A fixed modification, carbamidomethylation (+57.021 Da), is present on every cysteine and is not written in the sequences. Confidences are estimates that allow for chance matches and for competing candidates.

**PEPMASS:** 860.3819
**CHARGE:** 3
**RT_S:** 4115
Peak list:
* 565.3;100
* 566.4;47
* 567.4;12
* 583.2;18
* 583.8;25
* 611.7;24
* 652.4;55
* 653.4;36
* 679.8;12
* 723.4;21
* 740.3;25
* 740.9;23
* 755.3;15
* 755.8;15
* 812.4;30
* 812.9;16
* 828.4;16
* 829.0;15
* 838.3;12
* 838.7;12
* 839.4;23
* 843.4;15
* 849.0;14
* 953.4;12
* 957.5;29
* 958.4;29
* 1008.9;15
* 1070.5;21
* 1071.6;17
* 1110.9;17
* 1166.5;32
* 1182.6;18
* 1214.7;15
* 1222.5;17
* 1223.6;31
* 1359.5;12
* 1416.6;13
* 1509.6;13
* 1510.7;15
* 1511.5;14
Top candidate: TMKPAEGIEIGDDGPDDDASPSYAK (good, 90%)
Chemical formula: C108H167N27O44S; Theoretical neutral mass: 2578.1381 Da; Matched intensity: 49%; Source protein: Formin-like protein (AB1Y20_000433, A0AB34K8I5); Protein positions: 189-213; Order not fixed by the main ion series: T1-I8, G11-D13, P15-D16, P21-K25
Assigned peaks: {"565.3": "y5", "566.4": "y5 iso1", "583.2": "y11++", "611.7": "y12++", "652.4": "y6", "679.8": "b13++", "723.4": "y7", "755.3": "y15++", "828.4": "b8", "838.3": "y8", "953.4": "y9", "957.5": "b9", "1070.5": "b10", "1071.6": "b10 iso1", "1222.5": "y12", "1509.6": "y15", "1510.7": "y15 iso1"}

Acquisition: The sample is from Prymnesium parvum. Bottom-up label-free proteomics of the haptophyte alga Prymnesium parvum strain 12B1, aimed at finding tryptic peptides that confirm expression of the putative giant PKZILLA polyketide synthase proteins. One cell pellet was digested and injected three times as technical replicates. Sample conditions: strain: 12B1; material: lyophilized cell pellet; extract: tryptic peptides (urea/SDS lysate). The digest was prepared with trypsin. Acquisition details: instrument Orbitrap Fusion, fragmentation CID. Fragment tolerance: 0.5 m/z.